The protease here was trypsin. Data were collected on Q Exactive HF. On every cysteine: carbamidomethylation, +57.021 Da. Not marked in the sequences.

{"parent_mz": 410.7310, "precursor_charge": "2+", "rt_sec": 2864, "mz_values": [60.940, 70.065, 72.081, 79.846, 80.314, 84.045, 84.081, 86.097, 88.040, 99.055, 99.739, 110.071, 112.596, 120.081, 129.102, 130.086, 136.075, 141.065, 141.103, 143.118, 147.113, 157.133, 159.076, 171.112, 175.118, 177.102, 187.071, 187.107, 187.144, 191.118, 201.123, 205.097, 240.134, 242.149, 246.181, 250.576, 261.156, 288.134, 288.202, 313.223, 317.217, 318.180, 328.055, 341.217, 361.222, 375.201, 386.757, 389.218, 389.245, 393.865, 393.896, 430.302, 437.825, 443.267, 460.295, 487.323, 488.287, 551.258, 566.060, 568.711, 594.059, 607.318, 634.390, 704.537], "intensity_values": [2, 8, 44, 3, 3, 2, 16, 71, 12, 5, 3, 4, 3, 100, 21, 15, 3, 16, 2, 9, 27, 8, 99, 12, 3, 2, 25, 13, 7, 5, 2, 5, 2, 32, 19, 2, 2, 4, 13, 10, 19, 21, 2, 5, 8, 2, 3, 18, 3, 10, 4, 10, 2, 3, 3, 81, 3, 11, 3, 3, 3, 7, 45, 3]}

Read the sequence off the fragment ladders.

Neutral precursor mass: 819.447 Da, from m/z 410.7310 at charge 2+.

The y ions, taken from the C-terminus, build up from water plus a proton (19.018):
y1 147.113: +128.095 = K
y2 246.181: +99.068 = V
y3 317.217: +71.036 = A
y4 430.302: +113.085 = L/I
y5 487.323: +57.021 = G
y6 634.390: +147.067 = F
What is left from the last y ion to MH+: 186.06 = maybe W, or A + D, or E + G; order not shown

Sequence with mass gaps: <186.06>FGLAVK. Read L as L or I.

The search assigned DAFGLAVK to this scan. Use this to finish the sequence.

DA accounts for the 186.06 gap (calc. 186.064).
Its calculated mass is 819.449 Da, and the precursor gives 819.447.

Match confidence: 99%
Identified fragments: 72.081: imm(V), 84.081: imm(K-NH3), 86.097: imm(L/I), 88.040: a1, 120.081: imm(F), 129.102: y1-H2O, 130.086: y1-NH3, 143.118: int(GL-CO), 147.113: y1, 159.076: a2, 171.112: int(GL), 177.102: int(FG-CO), 187.071: b2, 205.097: int(FG), 242.149: int(GLA), 246.181: y2, 317.217: y3, 318.180: int(FGL), 341.217: int(GLAV), 389.218: int(AFGL), 430.302: y4, 487.323: y5, 634.390: y6